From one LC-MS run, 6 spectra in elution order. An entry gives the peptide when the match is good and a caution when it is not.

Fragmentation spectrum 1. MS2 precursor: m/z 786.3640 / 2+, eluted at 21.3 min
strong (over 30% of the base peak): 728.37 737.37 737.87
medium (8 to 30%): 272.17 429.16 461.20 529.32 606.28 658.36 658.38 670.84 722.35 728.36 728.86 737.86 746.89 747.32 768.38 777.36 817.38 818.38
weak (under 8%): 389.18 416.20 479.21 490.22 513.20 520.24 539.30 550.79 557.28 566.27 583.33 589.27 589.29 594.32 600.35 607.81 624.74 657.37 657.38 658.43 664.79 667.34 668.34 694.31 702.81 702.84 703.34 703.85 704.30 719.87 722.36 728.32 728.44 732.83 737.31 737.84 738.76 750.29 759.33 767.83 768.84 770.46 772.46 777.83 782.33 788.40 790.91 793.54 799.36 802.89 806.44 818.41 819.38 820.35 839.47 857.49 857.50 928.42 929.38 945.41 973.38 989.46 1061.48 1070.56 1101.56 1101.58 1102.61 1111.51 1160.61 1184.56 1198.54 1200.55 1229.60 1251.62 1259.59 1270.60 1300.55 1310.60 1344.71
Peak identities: y2 = 272.17, b4 = 461.20, y4 = 529.32, y11-98(2+) = 550.79, y5 = 600.35, y6 = 657.37, b7-98 = 704.30, precursor-98(2+) = 737.37, y13(2+) = 737.84, precursor-98(2+) 13C = 737.87, y7 = 770.46, precursor-18(2+) = 777.36, precursor-17(2+) = 777.83, b8-98 = 817.38, y8-18 = 839.47, y8 = 857.49, y10 = 1111.51, y11 = 1198.54, y12-98 = 1229.60, b12 = 1300.55
Top hit: PFESSS(+79.97)SIGAEKPR
Match confidence: 0.55
Also possible: PFESS(+79.97)SSIGAEKPR - 0.30; PFESSSS(+79.97)IGAEKPR - 0.05
The peaks do not settle the modification site.

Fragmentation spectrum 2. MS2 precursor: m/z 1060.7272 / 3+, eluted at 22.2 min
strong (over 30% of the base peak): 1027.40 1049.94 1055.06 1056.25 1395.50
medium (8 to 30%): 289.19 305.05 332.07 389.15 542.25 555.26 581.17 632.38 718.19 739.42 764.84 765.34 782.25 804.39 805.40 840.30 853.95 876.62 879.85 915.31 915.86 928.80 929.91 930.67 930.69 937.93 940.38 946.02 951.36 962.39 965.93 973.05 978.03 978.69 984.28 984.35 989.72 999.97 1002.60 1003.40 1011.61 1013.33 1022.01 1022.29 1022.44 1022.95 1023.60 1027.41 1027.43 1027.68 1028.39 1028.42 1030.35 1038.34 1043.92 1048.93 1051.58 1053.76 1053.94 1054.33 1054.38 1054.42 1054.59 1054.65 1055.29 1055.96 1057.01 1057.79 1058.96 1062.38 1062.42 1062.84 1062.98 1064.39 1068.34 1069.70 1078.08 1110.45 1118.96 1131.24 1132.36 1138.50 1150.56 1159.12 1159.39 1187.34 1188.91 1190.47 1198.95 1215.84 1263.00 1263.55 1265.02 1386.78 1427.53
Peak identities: no ion series assigned
Top hit: unknown

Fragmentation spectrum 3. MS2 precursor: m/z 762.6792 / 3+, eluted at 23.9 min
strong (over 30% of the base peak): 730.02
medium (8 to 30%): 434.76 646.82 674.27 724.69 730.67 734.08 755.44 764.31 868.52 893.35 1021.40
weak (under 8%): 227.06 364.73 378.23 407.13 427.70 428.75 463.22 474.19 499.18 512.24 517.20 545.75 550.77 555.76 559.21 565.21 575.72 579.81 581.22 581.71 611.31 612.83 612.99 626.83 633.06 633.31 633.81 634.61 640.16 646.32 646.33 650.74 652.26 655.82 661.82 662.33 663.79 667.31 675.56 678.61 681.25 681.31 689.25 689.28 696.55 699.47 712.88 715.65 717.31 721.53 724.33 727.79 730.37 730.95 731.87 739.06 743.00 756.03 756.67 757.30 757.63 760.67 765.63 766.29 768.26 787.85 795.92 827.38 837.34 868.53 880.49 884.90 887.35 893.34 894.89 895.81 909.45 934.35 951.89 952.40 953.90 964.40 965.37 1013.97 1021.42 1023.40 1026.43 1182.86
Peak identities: b7(2+) = 434.76, y4 = 463.22, y9-17(2+) = 474.19, y11(2+) = 575.72, b11-98(2+) = 612.83, b10(2+) = 633.31, b10(2+) 13C = 633.81, b11(2+) = 661.82, b13-98(2+) = 712.88, y14-98(2+) = 717.31, precursor-98(3+) = 730.02, b6 = 755.44, precursor-18(3+) = 756.67, y7 = 764.31, y14(2+) = 766.29, b7 = 868.52, y8 = 893.35, y9 = 964.40, y10 = 1021.40
Top hit: RKLEEVLS(+79.97)TEGAEEN(+0.98)GNSDK
Match confidence: 0.60
Also possible: RKLEEVLS(+79.97)TEGAEENGN(+0.98)SDK - 0.05

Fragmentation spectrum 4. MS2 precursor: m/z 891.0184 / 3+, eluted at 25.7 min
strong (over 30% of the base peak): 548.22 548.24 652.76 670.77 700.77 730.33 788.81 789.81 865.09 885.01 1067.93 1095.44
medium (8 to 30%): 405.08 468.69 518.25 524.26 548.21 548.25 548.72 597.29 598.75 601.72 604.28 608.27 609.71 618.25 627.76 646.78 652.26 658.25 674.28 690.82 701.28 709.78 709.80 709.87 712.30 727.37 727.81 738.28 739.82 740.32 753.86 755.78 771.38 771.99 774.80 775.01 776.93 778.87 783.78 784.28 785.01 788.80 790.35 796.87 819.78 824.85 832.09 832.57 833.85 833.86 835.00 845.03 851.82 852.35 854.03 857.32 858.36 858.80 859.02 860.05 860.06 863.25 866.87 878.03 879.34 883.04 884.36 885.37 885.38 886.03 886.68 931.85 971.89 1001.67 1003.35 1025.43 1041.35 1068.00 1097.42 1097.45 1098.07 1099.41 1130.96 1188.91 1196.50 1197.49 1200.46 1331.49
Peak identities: no ion series assigned
Top hit: no confident match

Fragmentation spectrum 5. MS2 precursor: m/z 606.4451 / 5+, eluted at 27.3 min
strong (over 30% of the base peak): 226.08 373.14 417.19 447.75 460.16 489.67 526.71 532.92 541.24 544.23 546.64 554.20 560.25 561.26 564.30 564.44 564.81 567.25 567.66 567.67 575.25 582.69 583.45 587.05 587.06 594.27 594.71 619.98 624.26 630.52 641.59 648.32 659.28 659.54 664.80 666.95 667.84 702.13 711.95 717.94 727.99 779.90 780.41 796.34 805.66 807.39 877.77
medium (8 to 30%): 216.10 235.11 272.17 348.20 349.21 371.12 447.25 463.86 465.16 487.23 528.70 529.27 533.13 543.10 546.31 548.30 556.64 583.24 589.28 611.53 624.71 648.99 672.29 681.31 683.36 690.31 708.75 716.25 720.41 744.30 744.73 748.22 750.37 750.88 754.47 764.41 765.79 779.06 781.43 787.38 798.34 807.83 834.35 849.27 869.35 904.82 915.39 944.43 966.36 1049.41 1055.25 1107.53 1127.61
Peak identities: y8(2+) = 447.25, y5-17 = 529.27, y5 = 546.31, y10(2+) = 564.30, y6 = 683.36, b12-98(2+) = 716.25, y13(2+) = 750.37, y7 = 780.41, y14(2+) = 807.39, b14-18(2+) = 877.77, y10 = 1127.61
Top hit: LS(+79.97)PERSS(+79.97)DS(+79.97)ESNENEPHLPHGVSQR
Match confidence: 0.15
Also possible: LS(+79.97)PERSSDS(+79.97)ES(+79.97)NENEPHLPHGVSQR - 0.15; LS(+79.97)PERS(+79.97)SDS(+79.97)ESNENEPHLPHGVSQR - 0.15; LS(+79.97)PERS(+79.97)S(+79.97)DSESNENEPHLPHGVSQR - 0.10
The peaks do not settle the modification site.

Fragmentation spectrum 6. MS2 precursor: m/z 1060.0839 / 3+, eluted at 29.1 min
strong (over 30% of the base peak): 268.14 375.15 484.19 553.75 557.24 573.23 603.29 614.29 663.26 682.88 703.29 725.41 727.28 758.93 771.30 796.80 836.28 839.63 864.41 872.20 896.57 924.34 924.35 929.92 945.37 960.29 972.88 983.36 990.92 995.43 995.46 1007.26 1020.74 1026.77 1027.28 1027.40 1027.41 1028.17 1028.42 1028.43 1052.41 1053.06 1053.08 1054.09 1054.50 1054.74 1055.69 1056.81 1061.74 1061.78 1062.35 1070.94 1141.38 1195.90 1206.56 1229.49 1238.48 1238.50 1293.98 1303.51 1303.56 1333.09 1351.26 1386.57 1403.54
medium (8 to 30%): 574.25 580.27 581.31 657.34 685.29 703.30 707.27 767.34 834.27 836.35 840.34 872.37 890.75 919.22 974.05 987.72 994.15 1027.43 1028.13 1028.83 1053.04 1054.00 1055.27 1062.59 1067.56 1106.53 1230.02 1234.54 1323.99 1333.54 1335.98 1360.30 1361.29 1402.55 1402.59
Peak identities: b4 = 375.15, b6 = 574.25, y10(2+) = 663.26, b7 = 703.29, y11(2+) = 727.28, y15(2+) = 972.88, precursor-98(3+) = 1027.43, precursor-18(3+) = 1054.09, y17(2+) = 1070.94, y20-18(2+) = 1229.49, y20(2+) = 1238.48, y21-18(2+) = 1293.98, y23(2+) = 1402.55, b14-98 = 1402.59
Top hit: TSADAQEPAS(+79.97)PVVS(+79.97)PQQS(+79.97)PPTS(+79.97)PHTWR
Match confidence: 0.35
Also possible: TSADAQEPAS(+79.97)PVVS(+79.97)PQQS(+79.97)PPTSPHT(+79.97)WR - 0.10
The peaks do not settle the modification site.

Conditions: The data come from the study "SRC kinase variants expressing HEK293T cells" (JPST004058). In terms of species, the sample is from Homo sapiens. Experimental condition: strain: HEK293T; material: cell lysate; extract: TiO2 phosphopeptide enrichment; genotype: GFP only (control). Enzyme used for proteolysis: trypsin.